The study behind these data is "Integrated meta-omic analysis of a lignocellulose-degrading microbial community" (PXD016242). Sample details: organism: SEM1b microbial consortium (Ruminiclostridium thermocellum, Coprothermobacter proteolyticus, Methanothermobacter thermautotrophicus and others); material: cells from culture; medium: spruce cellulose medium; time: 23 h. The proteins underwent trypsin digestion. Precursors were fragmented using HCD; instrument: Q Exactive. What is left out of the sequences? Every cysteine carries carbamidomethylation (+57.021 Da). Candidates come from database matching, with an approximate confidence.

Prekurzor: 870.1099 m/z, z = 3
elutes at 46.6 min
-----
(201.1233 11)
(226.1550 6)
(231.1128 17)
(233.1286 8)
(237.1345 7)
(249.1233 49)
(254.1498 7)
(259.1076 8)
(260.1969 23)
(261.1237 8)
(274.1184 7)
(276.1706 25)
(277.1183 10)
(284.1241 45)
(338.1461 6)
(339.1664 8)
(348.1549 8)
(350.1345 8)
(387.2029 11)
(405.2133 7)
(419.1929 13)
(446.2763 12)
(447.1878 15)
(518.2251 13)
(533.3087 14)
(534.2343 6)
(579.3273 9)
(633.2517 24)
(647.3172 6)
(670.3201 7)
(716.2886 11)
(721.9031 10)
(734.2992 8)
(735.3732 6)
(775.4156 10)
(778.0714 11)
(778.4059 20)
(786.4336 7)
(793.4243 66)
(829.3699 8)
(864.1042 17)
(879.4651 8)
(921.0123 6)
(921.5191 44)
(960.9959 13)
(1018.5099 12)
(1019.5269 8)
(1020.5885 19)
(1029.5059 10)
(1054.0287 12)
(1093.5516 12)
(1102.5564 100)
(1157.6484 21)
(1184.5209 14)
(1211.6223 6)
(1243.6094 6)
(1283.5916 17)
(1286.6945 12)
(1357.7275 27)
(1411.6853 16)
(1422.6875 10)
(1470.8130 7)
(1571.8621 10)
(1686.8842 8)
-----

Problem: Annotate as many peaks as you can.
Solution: 260.20: y2, 446.28: y3, 533.31: y4, 793.42: y6, 921.52: y7, 1020.59: y8, 1157.65: y9, 579.33: y9(2+), 1286.69: y10, 1357.73: y11, 1470.81: y12, 1571.86: y13, 786.43: y13(2+), 1686.88: y14, 879.47: y15(2+), 961.00: y16(2+), 1018.51: y17(2+), 1054.03: y18(2+), 1102.56: y19(2+), 735.37: y19(3+), 778.07: y20(3+), 277.12: b2, 405.21: b3, 775.42: y6-H2O, 1093.55: y19-H2O(2+), 259.11: b2-H2O, 387.20: b3-H2O, 670.32: b6-H2O, 1029.51: b18-H2O(2+), 249.12: a2, 864.10: prec-H2O(3+), 226.16: internal KP, 233.13: internal PY-CO, 237.13: internal HV, 261.12: internal PY, 274.12: internal SW, 276.17: internal FK, 284.12: internal PAD, 338.15: internal AEH, 348.15: internal PYS, 350.13: internal ADY, 447.19: internal PADY, 518.23: internal PADYA, 534.23: internal PYSW, 633.25: internal PADYAD, 647.32: internal PYSWL, 778.41: y20(3+) M+1

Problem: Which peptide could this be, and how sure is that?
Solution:
#1 EFKPADYADTIAEHVKPYSWLK | very high